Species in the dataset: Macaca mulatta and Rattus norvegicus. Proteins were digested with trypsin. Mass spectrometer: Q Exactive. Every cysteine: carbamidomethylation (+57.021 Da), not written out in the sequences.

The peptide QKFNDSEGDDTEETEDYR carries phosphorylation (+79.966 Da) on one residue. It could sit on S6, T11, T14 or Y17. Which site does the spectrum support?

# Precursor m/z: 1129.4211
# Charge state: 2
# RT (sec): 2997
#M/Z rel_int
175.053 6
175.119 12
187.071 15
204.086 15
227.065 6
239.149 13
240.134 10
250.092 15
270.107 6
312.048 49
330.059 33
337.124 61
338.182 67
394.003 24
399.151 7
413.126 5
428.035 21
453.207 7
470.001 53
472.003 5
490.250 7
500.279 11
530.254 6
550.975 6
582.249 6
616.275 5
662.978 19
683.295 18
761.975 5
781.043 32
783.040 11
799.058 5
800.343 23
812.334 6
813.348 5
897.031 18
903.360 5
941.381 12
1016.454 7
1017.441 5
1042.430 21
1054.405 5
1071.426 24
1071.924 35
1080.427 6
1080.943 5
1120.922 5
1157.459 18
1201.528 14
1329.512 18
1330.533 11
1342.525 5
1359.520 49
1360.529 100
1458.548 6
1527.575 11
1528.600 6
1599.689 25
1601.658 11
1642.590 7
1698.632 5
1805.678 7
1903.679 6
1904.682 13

Result: site S6, QKFNDS[+79.9663]EGDDTEETEDYR. Checked against y8 at 1042.430, y9 at 1157.459 and y11 at 1329.512: S6 fits, no fit for T11. S6, not T14, is consistent with y5 at 683.295, y8 at 1042.430 and y11 at 1329.512. On the basis of y2 at 338.182, y5 at 683.295 and y8 at 1042.430, the site that fits is S6, not Y17.

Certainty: 99%
Fragment ions:
y1 175.119
y2 338.182
y3 453.207
y4 582.249
y5 683.295
y6 812.334
y7 941.381
y8 1042.430
y9 1157.459
y11 1329.512
y12 1458.548
y13-H3PO4 1527.575
y14-H3PO4 1642.590
b2-H2O 239.149
b2-NH3 240.134
b5-NH3 616.275
precursor-H3PO4 2+ 1080.427
precursor-NH3 2+ 1120.922